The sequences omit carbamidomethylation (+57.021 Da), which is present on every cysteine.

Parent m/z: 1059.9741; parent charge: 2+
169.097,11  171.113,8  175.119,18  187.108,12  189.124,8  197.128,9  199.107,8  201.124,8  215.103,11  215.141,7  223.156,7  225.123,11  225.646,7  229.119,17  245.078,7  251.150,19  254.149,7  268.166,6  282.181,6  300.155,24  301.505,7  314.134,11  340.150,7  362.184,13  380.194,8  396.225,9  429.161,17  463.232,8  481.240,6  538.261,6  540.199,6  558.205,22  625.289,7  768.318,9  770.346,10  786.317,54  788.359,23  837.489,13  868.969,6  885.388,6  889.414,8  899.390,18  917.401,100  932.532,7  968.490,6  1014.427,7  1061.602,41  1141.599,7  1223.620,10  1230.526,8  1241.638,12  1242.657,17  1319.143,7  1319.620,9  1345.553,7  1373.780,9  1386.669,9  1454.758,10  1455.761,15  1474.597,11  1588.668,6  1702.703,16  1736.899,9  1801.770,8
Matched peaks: y2 +GL at 189.124 | y8 at 889.414 | b2 +HL at 251.150 | b3 +E at 380.194 | b4 +T at 481.240 | b5 +G at 538.261 | b6 +S at 625.289 | b7 +Y at 788.359 | b8 +E at 917.401 | b11 +PTD at 1230.526 | b12 +D at 1345.553 | b13 +E at 1474.597 | b15 +LD at 1702.703 | b16 +V at 1801.770 | y2-H2O at 171.113 | y3-H2O at 300.155 | b3-H2O at 362.184 | b4-H2O at 463.232 | b7-H2O at 770.346 | b8-H2O at 899.390 | a2 at 223.156 | internal PTD at 314.134 | internal PTDD at 429.161 | internal PTDDE at 558.205
Candidate: HLETGSYEPTDDELDVEGL
Certainty: firm, 99%
Modified residues: none
Precursor error: +2.8 ppm
Explained intensity: 46%
Observed mass: 2117.934 Da
Specificity: one end was not made by the enzyme
Order not fixed by the main ion series: H1-L2, P9-D11, L14-D15, G18-L19

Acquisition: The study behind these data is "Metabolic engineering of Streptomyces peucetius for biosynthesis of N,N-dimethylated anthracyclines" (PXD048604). Sample source (organism): Streptomyces peucetius subsp. caesius. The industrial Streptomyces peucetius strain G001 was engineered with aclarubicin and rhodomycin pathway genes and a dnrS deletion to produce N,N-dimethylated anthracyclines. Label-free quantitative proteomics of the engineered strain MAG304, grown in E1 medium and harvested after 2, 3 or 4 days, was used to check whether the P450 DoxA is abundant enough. Proteins were proteolysed with trypsin. Instrument used: Q Exactive HF. Fragmentation used: HCD.